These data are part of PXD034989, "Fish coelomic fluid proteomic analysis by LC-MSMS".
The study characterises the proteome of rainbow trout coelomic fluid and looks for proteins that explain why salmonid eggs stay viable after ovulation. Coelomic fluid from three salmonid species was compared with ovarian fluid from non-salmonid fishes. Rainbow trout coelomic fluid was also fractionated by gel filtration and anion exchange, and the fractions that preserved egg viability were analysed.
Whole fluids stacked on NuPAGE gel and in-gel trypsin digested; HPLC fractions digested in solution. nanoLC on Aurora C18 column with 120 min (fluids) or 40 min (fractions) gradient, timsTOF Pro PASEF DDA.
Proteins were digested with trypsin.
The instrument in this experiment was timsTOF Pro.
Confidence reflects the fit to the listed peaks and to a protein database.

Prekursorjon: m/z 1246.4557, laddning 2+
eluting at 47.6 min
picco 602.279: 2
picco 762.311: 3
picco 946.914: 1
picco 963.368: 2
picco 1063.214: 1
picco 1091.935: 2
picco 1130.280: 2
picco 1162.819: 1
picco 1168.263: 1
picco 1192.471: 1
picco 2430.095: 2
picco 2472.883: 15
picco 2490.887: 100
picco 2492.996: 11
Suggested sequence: WGMGM(ox)C(cam)AELC(cam)SNDSDC(cam)PNDEK 0.30 or WGM(ox)GMC(cam)AELC(cam)SNDSDC(cam)PNDEK 0.25
Ions assigned (best match): [(602.279, "y5"), (762.311, "y6 +C(cam)")]